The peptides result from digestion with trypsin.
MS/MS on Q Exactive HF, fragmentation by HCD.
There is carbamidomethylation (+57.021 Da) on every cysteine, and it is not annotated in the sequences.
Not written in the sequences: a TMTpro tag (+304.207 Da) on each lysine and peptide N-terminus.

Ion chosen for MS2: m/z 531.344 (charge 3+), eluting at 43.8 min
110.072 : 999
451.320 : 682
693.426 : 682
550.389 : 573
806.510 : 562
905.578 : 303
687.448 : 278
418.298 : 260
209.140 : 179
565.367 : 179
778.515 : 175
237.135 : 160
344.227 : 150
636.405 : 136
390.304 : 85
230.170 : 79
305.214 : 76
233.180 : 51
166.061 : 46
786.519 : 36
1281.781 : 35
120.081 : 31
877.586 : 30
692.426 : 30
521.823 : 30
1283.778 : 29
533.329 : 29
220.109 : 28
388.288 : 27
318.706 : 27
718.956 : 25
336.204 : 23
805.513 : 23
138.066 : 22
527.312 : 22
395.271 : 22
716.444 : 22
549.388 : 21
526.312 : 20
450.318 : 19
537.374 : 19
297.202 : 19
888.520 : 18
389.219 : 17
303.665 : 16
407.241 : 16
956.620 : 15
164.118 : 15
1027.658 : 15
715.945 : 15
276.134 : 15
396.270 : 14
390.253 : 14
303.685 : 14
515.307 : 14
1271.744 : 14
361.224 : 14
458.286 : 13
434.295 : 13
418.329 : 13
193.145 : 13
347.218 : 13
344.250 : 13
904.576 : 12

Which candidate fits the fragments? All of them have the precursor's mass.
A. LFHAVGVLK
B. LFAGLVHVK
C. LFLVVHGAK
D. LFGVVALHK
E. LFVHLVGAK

B

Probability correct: 0.99
Fragment ions:
m/z 110.072: imm. H
m/z 120.081: imm. F
m/z 209.140: int VH-CO
m/z 237.135: int VH
m/z 276.134: int FAG
m/z 305.214: cleaved tag
m/z 336.204: int VHV
m/z 344.227: y3²⁺
m/z 389.219: int FAGL
m/z 390.304: a1
m/z 407.241: int GLVH
m/z 418.298: b1
m/z 434.295: y1-NH3
m/z 451.320: y1
m/z 521.823: b7²⁺
m/z 537.374: a2
m/z 550.389: y2
m/z 565.367: b2
m/z 636.405: b3
m/z 687.448: y3
m/z 693.426: b4
m/z 778.515: a5
m/z 786.519: y4
m/z 806.510: b5
m/z 877.586: a6
m/z 905.578: b6
m/z 956.620: y6
m/z 1027.658: y7